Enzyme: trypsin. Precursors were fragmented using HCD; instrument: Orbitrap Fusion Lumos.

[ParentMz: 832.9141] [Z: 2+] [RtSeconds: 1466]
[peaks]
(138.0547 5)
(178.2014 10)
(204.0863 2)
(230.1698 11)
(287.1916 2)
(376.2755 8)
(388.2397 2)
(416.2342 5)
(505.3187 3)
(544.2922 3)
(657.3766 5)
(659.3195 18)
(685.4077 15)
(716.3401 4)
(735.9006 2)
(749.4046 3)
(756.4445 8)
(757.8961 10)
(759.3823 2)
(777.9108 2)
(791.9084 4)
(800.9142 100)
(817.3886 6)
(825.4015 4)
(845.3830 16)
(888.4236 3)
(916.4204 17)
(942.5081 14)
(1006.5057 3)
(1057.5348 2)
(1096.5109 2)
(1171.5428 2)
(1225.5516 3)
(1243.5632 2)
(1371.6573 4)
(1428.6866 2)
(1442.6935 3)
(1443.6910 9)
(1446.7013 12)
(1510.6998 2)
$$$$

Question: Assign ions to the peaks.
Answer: 376.2755 = y1 +K(+229.16); 505.3187 = y2 +E; 749.4046 = y4 +PM(+15.99); 1006.5057 = y7 +GEA; 287.1916 = b1 +(+229.16)-G; 416.2342 = b2 +E; 544.2922 = b3 +Q; 659.3195 = b4 +D; 716.3401 = b5 +G; 845.3830 = b6 +E; 916.4204 = b7 +A; 685.4077 = y4-CH4SO; 756.4445 = y5-CH4SO; 942.5081 = y7-CH4SO; 1057.5348 = y8-CH4SO; 1096.5109 = b9-CH4SO; 1225.5516 = b10-CH4SO; 388.2397 = a2; 817.3886 = a6; 888.4236 = a7; 800.9142 = prec-CH4SO^2; 230.1698 = cleaved tag

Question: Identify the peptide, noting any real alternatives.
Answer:
  (+229.16)-GEQDGEAPM(+15.99)EK(+229.16), probability 99%